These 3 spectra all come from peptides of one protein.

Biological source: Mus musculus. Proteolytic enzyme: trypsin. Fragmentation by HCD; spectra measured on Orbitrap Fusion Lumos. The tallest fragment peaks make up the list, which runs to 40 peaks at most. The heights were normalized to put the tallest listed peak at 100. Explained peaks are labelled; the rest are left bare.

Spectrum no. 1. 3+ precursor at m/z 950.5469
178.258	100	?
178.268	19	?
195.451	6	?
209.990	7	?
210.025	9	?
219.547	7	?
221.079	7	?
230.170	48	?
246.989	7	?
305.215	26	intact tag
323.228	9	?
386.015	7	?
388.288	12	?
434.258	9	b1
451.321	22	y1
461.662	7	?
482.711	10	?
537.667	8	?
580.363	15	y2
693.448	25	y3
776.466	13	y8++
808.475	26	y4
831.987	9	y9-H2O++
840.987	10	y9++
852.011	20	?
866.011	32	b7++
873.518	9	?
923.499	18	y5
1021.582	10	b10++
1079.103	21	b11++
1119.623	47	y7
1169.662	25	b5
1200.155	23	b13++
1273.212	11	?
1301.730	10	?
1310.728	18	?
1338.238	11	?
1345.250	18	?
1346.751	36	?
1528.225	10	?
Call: [TMTpro]-EK[TMTpro]TSDEK[TMTpro]PVDDIEK[TMTpro]
Match probability: 99%
Other candidates: nothing close

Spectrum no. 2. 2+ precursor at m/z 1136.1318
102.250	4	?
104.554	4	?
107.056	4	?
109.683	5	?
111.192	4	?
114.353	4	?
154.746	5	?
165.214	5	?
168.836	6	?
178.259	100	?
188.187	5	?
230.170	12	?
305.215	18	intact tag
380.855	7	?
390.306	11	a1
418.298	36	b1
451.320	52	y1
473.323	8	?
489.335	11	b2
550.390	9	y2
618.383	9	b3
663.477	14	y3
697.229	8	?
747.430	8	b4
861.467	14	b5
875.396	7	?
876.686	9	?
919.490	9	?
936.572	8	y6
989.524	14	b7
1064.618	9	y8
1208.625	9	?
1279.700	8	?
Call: [TMTpro]-IAEENGAAFAGGTDLVK[TMTpro]
Match probability: 99%
Other candidates: nothing close

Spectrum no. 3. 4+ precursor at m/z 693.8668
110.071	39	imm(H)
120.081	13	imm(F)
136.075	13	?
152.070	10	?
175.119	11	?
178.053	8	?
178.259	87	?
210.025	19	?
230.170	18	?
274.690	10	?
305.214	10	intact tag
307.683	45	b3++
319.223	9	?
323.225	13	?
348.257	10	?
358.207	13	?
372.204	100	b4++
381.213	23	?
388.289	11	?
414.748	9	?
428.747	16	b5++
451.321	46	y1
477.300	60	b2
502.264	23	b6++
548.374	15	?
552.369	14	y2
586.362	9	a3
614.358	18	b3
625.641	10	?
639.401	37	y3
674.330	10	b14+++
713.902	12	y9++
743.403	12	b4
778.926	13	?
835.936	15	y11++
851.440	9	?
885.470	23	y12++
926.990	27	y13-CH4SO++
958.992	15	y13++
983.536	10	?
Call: [TMTpro]-TAHEIM[Oxidation]VDEERQNFLSTK[TMTpro]
Match probability: 99%
Other candidates: nothing close

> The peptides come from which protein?
Large ribosomal subunit protein uL1m (Mrpl1, Q99N96).

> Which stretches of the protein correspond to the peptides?
EKTSDEKPVDDIEK (63-76), IAEENGAAFAGGTDLVK (174-190), TAHEIMVDEERQNFLSTK (244-261).

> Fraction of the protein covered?
Of the 336 residues in the protein, the peptides cover 49, or 15%.